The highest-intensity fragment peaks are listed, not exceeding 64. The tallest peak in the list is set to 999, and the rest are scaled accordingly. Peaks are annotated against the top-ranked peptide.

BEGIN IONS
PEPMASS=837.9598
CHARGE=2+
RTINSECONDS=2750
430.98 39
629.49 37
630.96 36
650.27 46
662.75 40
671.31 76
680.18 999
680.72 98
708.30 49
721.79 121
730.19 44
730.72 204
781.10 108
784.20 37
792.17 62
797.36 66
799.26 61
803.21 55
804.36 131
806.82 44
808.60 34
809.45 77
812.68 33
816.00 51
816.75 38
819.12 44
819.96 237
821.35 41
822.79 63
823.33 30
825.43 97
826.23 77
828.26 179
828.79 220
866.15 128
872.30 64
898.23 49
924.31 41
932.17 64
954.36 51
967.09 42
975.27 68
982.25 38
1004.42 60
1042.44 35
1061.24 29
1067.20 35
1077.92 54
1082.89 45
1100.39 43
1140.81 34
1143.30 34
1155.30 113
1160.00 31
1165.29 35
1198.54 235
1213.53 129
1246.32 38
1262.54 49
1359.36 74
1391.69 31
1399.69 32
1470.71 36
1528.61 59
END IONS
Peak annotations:
y(7) 924.31
y(9) +LK 1165.29
y(10) +P 1262.54
y(11)++ +P 680.18
y(12)++ +T 730.72
y(13)++ +T 781.10
b(8) 866.15
b(10) +FS 1100.39
b(11) +L 1213.53
b(12) +W 1399.69
b(13) +E 1528.61
y(6)-NH3 792.17
y(12)-H2O++ 721.79
precursor-H2O++ 828.79
Peptide: ITTPPLKDFSLWEK - confident, 99%
Monoisotopic mass: 1673.9029 Da
Bond coverage: 11 of 13
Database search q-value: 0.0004
From protein: Apolipoprotein B-100 (APOB, P04114)
Residues: 3142-3155
Taxon: Homo sapiens
Precursor neutral mass: 1673.905 Da
Peptide ends: one end was not made by the enzyme

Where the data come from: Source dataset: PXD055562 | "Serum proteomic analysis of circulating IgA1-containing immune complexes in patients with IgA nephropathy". Material from Homo sapiens was analysed. Digest: trypsin. Measurements were performed with LTQ Orbitrap Velos as the instrument. Fragment m/z values are accurate only to about 0.5.